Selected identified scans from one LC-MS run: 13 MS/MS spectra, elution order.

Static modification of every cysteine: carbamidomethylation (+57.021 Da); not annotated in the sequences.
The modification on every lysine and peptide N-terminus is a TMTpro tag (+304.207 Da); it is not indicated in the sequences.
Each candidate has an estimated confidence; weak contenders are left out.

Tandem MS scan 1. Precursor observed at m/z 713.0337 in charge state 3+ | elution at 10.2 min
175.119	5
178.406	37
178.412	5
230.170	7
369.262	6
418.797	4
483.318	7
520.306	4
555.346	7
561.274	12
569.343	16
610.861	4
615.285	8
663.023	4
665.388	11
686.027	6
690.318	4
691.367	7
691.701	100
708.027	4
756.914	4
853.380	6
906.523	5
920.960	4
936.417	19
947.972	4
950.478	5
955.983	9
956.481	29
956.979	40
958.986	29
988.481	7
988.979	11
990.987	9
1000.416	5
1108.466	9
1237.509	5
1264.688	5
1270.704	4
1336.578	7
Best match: KVEGDM(ox)YESANNR 90%
Error: +1.2 ppm; Bond coverage: 8 of 12; From protein: Histone acetyltransferase p300 (EP300, Q09472); Protein positions: 614-626; Neutral mass: 2136.079 Da
Peak assignments: 175.119 [y1] | 369.262 [b1(2+)] | 418.797 [b2(2+)] | 483.318 [b3(2+)] | 561.274 [y5] | 569.343 [b5(2+)] | 690.318 [y6] | 691.701 [prec-64(3+)] | 853.380 [y7] | 936.417 [y8-64] | 1000.416 [y8] | 1108.466 [y10-64] | 1237.509 [y11-64] | 1336.578 [y12-64]

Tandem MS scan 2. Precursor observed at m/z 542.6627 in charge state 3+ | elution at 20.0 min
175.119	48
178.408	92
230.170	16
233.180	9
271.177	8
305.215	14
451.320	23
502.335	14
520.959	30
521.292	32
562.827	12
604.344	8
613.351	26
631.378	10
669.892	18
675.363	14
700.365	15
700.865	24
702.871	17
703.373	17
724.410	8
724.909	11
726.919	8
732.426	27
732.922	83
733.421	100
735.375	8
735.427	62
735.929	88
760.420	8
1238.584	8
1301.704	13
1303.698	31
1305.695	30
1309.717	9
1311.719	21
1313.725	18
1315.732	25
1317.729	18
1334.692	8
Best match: KEEETLLR 90%
Error: +1.1 ppm; Bond coverage: 6 of 7; From protein: snRNA-activating protein complex subunit 5 (SNAPC5, O75971); Protein positions: 10-17; Neutral mass: 1624.966 Da
Peak assignments: 175.119 [y1] | 271.177 [y2-17] | 305.215 [whole tag] | 502.335 [y4] | 562.827 [b4(2+)] | 604.344 [b5-18(2+)] | 613.351 [b5(2+)] | 631.378 [y5] | 669.892 [b6(2+)] | 760.420 [y6]

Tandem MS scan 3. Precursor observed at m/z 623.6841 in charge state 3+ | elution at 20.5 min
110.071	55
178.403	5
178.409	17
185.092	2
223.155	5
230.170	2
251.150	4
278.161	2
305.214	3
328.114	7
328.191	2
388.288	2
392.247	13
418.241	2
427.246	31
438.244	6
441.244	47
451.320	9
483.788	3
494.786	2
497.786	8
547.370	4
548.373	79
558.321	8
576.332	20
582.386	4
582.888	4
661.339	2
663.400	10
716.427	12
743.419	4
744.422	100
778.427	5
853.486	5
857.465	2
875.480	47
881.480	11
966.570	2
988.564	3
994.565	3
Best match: SPSPAHLPDDPK 99%
Error: +0.8 ppm; Bond coverage: 9 of 11; From protein: La-related protein 4B (LARP4B, Q92615); Protein positions: 599-610; Neutral mass: 1868.030 Da
Peak assignments: 110.071 [Imm-H] | 185.092 [internal-PS] | 223.155 [internal-HL-28] | 251.150 [internal-HL] | 305.214 [whole tag] | 328.114 [internal-PDD] | 392.247 [b1] | 438.244 [y5(2+)] | 441.244 [b6(2+)] | 451.320 [y1] | 494.786 [y6(2+)] | 497.786 [b7(2+)] | 548.373 [y2] | 558.321 [b3-18] | 576.332 [b3] | 661.339 [b10(2+)] | 663.400 [y3] | 716.427 [a5] | 744.422 [b5] | 778.427 [y4] | 853.486 [a6] | 857.465 [y5-18] | 875.480 [y5] | 881.480 [b6] | 966.570 [a7] | 988.564 [y6] | 994.565 [b7]

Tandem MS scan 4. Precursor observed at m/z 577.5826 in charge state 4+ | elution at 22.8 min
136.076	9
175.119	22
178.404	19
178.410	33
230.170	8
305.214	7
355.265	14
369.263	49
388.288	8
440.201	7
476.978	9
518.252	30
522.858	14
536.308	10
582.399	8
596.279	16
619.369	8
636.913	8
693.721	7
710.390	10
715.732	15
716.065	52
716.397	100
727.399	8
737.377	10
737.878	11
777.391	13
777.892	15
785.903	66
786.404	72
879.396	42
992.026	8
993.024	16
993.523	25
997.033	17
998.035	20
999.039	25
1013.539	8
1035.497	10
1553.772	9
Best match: KPPLLDRPGEGSYNR 99%
Error: +0.9 ppm; Bond coverage: 8 of 14; From protein: Periphilin-1 (PPHLN1, Q8NEY8); Protein positions: 37-51; Neutral mass: 2306.301 Da
Peak assignments: 136.076 [Imm-Y] | 175.119 [y1] | 305.214 [whole tag] | 369.263 [b1(2+)] | 440.201 [y8(2+)] | 476.978 [b7(3+)] | 518.252 [y9(2+)] | 522.858 [b4(2+)] | 536.308 [internal-PPLLD] | 596.279 [y5] | 619.369 [b12(3+)] | 636.913 [b6(2+)] | 737.377 [y13(2+)] | 737.878 [y13(2+) isotope] | 777.391 [y14-17(2+)] | 777.892 [y14-17(2+) isotope] | 785.903 [y14(2+)] | 786.404 [y14(2+) isotope] | 879.396 [y8] | 1035.497 [y9] | 1553.772 [y14-17]

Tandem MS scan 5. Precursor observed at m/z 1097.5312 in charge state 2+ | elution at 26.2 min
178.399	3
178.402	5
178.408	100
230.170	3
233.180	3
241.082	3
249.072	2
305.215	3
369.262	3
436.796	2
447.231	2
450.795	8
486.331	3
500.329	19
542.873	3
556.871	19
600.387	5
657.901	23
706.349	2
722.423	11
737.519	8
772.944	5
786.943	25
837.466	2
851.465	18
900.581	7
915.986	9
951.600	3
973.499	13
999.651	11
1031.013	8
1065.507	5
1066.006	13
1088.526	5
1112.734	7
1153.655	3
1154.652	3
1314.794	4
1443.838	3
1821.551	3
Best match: KYVISDEEEEDDD 99%
Error: +0.9 ppm; Bond coverage: 11 of 12; From protein: RNA polymerase-associated protein LEO1 (LEO1, Q8WVC0); Protein positions: 654-666; Neutral mass: 2193.048 Da
Peak assignments: 249.072 [y2] | 305.215 [whole tag] | 657.901 [b6(2+)] | 722.423 [b7(2+)] | 737.519 [b1] | 786.943 [b8(2+)] | 851.465 [b9(2+)] | 900.581 [b2] | 915.986 [b10(2+)] | 973.499 [b11(2+)] | 999.651 [b3] | 1031.013 [b12(2+)] | 1088.526 [prec-18(2+)] | 1112.734 [b4] | 1314.794 [b6] | 1443.838 [b7]

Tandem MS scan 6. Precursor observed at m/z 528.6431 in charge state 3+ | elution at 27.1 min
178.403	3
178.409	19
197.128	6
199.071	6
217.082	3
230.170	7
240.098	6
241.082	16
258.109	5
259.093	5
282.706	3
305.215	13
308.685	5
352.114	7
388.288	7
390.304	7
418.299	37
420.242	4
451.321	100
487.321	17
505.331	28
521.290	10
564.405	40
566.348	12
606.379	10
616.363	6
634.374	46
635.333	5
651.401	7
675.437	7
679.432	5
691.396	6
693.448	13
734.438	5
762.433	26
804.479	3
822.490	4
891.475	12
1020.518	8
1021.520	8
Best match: LSEQEELK 99%
Error: +0.7 ppm; Bond coverage: 7 of 7; From protein: Structural maintenance of chromosomes flexible hinge domain-containing protein 1 (SMCHD1, A6NHR9); Protein positions: 1696-1703; Neutral mass: 1582.907 Da
Peak assignments: 199.071 [internal-SE-18] | 217.082 [internal-SE] | 240.098 [internal-EQ-18] | 241.082 [internal-EE-18] | 258.109 [internal-EQ] | 259.093 [internal-EE] | 282.706 [y2(2+)] | 305.215 [whole tag] | 390.304 [a1] | 418.299 [b1] | 451.321 [y1] | 487.321 [b2-18] | 505.331 [b2] | 564.405 [y2] | 606.379 [a3] | 616.363 [b3-18] | 634.374 [b3] | 675.437 [y3-18] | 693.448 [y3] | 734.438 [a4] | 762.433 [b4] | 804.479 [y4-18] | 822.490 [y4] | 891.475 [b5] | 1020.518 [b6] | 1021.520 [b6 isotope]

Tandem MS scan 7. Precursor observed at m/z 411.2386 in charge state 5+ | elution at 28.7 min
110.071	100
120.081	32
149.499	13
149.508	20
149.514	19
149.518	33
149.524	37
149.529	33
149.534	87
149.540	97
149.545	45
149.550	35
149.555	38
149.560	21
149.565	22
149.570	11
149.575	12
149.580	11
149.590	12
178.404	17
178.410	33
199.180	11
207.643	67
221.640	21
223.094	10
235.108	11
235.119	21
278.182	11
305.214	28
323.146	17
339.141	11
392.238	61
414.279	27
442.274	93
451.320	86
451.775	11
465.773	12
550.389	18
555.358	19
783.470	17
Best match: HLLDFPHSNHVK 99%
Error: +0.2 ppm; Bond coverage: 6 of 11; Neutral mass: 2051.157 Da
Peak assignments: 110.071 [Imm-H] | 120.081 [Imm-F] | 221.640 [b1(2+)] | 278.182 [b2(2+)] | 305.214 [whole tag] | 339.141 [internal-HSN] | 392.238 [b4(2+)] | 414.279 [a1] | 442.274 [b1] | 451.320 [y1] | 465.773 [b5(2+)] | 550.389 [y2] | 555.358 [b2] | 783.470 [b4]

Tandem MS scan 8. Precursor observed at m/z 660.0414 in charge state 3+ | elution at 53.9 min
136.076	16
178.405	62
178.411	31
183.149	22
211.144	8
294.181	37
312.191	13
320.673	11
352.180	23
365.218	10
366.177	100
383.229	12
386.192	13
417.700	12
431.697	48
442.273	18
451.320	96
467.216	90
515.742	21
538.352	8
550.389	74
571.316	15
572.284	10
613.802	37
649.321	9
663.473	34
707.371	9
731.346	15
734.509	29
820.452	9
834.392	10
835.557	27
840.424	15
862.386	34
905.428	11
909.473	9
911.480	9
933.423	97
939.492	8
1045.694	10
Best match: HECMAPLTALVK 99%
Error: -0.7 ppm; Bond coverage: 11 of 11; From protein: DNA-dependent protein kinase catalytic subunit (PRKDC, P78527); Protein positions: 2091-2102; Neutral mass: 1977.102 Da
Peak assignments: 183.149 [internal-PL-28] | 211.144 [internal-PL] | 294.181 [internal-PLT-18] | 312.191 [internal-PLT] | 366.177 [b3(2+)] | 383.229 [internal-APLT] | 431.697 [b4(2+)] | 442.273 [b1] | 451.320 [y1] | 467.216 [b5(2+)] | 515.742 [b6(2+)] | 550.389 [y2] | 571.316 [b2] | 572.284 [b7(2+)] | 613.802 [b8-18(2+)] | 649.321 [b9-18(2+)] | 663.473 [y3] | 731.346 [b3] | 734.509 [y4] | 834.392 [a4] | 835.557 [y5] | 862.386 [b4] | 905.428 [a5] | 933.423 [b5] | 1045.694 [y7]

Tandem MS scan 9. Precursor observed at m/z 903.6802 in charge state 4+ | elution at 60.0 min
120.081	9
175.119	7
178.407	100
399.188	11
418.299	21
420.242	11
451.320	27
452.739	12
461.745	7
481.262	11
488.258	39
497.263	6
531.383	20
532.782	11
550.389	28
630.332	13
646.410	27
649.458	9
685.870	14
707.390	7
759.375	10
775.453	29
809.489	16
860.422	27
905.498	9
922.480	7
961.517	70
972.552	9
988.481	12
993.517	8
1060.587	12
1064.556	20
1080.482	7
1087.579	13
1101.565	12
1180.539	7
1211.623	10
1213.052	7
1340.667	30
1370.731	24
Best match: IIDEEGVESINDM(ox)FHENAM(ox)LQTENNNLR 90%
Error: +2.1 ppm; Bond coverage: 12 of 27; From protein: Kinesin-like protein KIF21A (KIF21A, Q7Z4S6); Protein positions: 409-436; Neutral mass: 3610.692 Da
Peak assignments: 120.081 [Imm-F] | 175.119 [y1] | 418.299 [b1] | 531.383 [b2] | 630.332 [y5] | 646.410 [b3] | 759.375 [y6] | 775.453 [b4] | 860.422 [y7] | 961.517 [b6] | 988.481 [y8] | 1060.587 [b7] | 1101.565 [y9]

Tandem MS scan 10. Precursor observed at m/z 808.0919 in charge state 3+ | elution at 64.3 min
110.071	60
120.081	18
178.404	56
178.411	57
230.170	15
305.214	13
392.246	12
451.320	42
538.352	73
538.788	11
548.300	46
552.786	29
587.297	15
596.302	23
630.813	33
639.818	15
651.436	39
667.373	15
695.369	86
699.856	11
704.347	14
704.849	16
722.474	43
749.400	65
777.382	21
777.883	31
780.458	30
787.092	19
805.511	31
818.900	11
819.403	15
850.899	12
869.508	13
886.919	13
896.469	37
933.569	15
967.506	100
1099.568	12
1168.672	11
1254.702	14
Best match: SIEDFAHSSFQM(ox)ALSK 99%
Error: +1.8 ppm; Bond coverage: 12 of 15; From protein: Isocitrate dehydrogenase [NADP] cytoplasmic (IDH1, O75874); Protein positions: 188-203; Neutral mass: 2421.254 Da
Peak assignments: 110.071 [Imm-H] | 120.081 [Imm-F] | 305.214 [whole tag] | 392.246 [b1] | 451.320 [y1] | 538.352 [y2] | 552.786 [b7(2+)] | 587.297 [b8-18(2+)] | 596.302 [b8(2+)] | 630.813 [b9-18(2+)] | 639.818 [b9(2+)] | 651.436 [y3] | 704.347 [b10-18(2+)] | 704.849 [b10-18(2+) isotope] | 722.474 [y4] | 749.400 [b4] | 777.382 [b11(2+)] | 777.883 [b11(2+) isotope] | 805.511 [y5-64] | 850.899 [b12(2+)] | 869.508 [y5] | 896.469 [b5] | 933.569 [y6-64] | 967.506 [b6] | 1254.702 [y9-64]

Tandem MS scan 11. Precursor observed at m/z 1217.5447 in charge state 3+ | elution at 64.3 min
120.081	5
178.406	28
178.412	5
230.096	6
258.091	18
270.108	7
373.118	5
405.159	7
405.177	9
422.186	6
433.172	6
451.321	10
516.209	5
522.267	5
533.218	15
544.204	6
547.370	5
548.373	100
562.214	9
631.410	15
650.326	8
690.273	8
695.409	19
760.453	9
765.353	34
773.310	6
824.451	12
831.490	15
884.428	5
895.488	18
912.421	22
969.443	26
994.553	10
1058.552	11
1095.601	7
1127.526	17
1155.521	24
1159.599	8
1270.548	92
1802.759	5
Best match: GCQDFGWDPCFQPDGYEQTYAEM(ox)PK 99%
Error: +1.0 ppm; Bond coverage: 15 of 24; From protein: Inosine triphosphate pyrophosphatase (ITPA, Q9BY32); Protein positions: 145-169; Neutral mass: 3649.612 Da
Peak assignments: 120.081 [Imm-F] | 230.096 [internal-PC-28] | 258.091 [internal-PC] | 270.108 [internal-PDG] | 373.118 [internal-DPC] | 405.159 [internal-PCF] | 433.172 [internal-PDGY] | 451.321 [y1] | 522.267 [b2] | 533.218 [internal-PCFQ] | 548.373 [y2] | 562.214 [internal-PDGYE] | 631.410 [y3-64] | 650.326 [b3] | 690.273 [internal-PDGYEQ] | 695.409 [y3] | 760.453 [y4-64] | 765.353 [b4] | 824.451 [y4] | 831.490 [y5-64] | 884.428 [a5] | 895.488 [y5] | 912.421 [b5] | 969.443 [b6] | 994.553 [y6-64] | 1058.552 [y6] | 1095.601 [y7-64] | 1127.526 [a7] | 1155.521 [b7] | 1159.599 [y7] | 1270.548 [b8] | 1802.759 [b12]

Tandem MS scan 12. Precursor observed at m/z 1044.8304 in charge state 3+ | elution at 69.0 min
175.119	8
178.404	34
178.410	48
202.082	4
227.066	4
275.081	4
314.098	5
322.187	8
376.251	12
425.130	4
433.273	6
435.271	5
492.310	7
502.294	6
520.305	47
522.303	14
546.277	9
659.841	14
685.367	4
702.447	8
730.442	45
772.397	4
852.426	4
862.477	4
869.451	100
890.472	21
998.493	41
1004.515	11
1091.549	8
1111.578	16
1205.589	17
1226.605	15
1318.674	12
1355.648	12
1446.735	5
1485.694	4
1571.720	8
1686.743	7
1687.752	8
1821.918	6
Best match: AGSPLCNSNLQDSEEDIEPSYSLFR 99%
Error: +0.5 ppm; Bond coverage: 22 of 24; From protein: Rho GTPase-activating protein 35 (ARHGAP35, Q9NRY4); Protein positions: 973-997; Neutral mass: 3131.469 Da
Peak assignments: 175.119 [y1] | 202.082 [internal-NS] | 275.081 [internal-CN] | 322.187 [y2] | 376.251 [b1] | 433.273 [b2] | 435.271 [y3] | 492.310 [a3] | 502.294 [b3-18] | 520.305 [b3] | 522.303 [y4] | 685.367 [y5] | 702.447 [a5] | 730.442 [b5] | 772.397 [y6] | 852.426 [y7-17] | 862.477 [a6] | 869.451 [y7] | 890.472 [b6] | 998.493 [y8] | 1004.515 [b7] | 1091.549 [b8] | 1111.578 [y9] | 1205.589 [b9] | 1226.605 [y10] | 1318.674 [b10] | 1355.648 [y11] | 1446.735 [b11] | 1571.720 [y13] | 1686.743 [y14] | 1687.752 [y14 isotope]

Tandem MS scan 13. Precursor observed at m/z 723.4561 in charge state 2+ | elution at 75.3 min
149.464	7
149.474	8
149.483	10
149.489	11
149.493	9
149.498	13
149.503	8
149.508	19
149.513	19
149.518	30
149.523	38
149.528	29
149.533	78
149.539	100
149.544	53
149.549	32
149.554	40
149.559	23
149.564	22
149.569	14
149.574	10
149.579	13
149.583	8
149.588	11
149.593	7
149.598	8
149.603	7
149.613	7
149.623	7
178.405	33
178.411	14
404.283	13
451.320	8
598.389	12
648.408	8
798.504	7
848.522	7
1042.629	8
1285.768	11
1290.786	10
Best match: VMLTVFK 90%
Error: +0.2 ppm; Bond coverage: 4 of 6; From protein: N-alpha-acetyltransferase 40 (NAA40, Q86UY6); Protein positions: 171-177; Neutral mass: 1444.898 Da
Peak assignments: 404.283 [b1] | 451.320 [y1] | 598.389 [y2] | 648.408 [b3] | 798.504 [y4] | 848.522 [b5] | 1042.629 [y6]

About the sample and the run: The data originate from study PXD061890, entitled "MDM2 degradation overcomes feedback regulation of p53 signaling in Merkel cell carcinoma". Source organism: Homo sapiens. Protease used: trypsin. Fragmentation by HCD; spectra measured on Orbitrap Fusion Lumos.